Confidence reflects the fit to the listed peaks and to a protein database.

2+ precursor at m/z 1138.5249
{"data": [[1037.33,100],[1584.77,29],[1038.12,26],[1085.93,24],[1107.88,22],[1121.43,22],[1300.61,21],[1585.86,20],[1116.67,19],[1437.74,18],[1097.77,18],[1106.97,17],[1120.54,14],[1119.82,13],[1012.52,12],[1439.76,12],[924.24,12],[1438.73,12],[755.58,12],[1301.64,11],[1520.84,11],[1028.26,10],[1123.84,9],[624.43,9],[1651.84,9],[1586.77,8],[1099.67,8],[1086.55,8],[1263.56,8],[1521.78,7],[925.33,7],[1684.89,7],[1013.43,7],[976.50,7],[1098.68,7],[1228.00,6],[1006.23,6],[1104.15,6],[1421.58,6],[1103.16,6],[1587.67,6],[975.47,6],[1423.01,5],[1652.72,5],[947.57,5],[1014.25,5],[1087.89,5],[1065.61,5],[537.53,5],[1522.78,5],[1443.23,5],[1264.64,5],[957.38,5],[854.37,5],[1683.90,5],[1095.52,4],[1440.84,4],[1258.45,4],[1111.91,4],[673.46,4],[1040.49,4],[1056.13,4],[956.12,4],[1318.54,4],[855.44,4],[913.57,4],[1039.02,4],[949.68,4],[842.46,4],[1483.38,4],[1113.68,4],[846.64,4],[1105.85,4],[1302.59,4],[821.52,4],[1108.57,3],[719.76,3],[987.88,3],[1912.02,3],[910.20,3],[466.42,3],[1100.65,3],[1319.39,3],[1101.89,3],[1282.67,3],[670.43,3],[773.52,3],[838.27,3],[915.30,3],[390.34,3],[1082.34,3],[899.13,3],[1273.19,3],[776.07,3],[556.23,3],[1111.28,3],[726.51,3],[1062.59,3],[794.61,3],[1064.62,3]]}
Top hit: TTPEYVFHC(+57.02)Q(+0.98)SAVMSATFAK
Reliability: 50%
Next best: TTPEYVFHC(+57.02)QSAVMSATFAK via the M+1 peak 45%
The 1 Da shift has two readings: isotope or deamidation.
Observed mass: 2275.035 Da
What each peak is for the leading candidate:
- y4, 466.42
- y6, 624.43
- b6-H2O, 673.46
- y7, 755.58
- a8, 947.57
- b8, 975.47
- y10, 1012.52
- y10 isotope, 1013.43
- y18++, 1037.33
- b10, 1264.64
- y12, 1301.64
- y12 isotope, 1302.59
- y13, 1438.73
- y13 isotope, 1439.76
- b13, 1521.78
- b13 isotope, 1522.78
- y15, 1684.89
- b17, 1912.02

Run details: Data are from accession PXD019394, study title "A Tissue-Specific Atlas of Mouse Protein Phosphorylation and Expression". Source organism: Mus musculus. Conditions of this sample: run type: fraction series; material: brain; extract: whole proteome, in-gel tryptic digest; fraction: 6. Proteins were cut into peptides with trypsin. MS/MS on LTQ Orbitrap, fragmentation by CID. Fragments were measured at unit resolution, so match them within 0.5 m/z.